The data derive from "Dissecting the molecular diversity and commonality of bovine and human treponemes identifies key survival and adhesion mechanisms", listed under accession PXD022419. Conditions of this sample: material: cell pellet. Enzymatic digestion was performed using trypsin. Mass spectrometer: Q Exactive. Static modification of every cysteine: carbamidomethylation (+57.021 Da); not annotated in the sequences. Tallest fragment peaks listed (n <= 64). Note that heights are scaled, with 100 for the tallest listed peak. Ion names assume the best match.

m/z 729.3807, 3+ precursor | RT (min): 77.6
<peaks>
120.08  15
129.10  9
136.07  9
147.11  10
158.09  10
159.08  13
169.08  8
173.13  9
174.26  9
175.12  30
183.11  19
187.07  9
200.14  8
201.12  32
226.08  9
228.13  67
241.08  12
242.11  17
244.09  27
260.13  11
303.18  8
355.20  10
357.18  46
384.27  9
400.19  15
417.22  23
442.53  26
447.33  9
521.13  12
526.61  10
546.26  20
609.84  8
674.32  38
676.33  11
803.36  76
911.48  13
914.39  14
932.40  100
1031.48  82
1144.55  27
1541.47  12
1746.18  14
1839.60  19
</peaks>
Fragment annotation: y1-NH3 (158.09); internal SA (159.08); internal IS-CO (173.13); y1 (175.12); internal IS-H2O (183.11); a2 (200.14); internal IS (201.12); internal NE-H2O (226.08); b2 (228.13); internal SAT-H2O (242.11); internal NE (244.09); internal SAT (260.13); y2 (303.18); b3 (357.18); y3-NH3 (400.19); y3 (417.22); y4 (546.26); y5 (674.32); y6 (803.36); b9-H2O (911.48); y7-H2O (914.39); y7 (932.40); y8 (1031.48); y9 (1144.55)
Putative peptide: INEISATLSLIVEEQENQR
Reliability: confident, 99%
Chemical formula: C92H156N26O35 | Theoretical neutral mass: 2185.1226 Da | Bonds covered: 11 of 18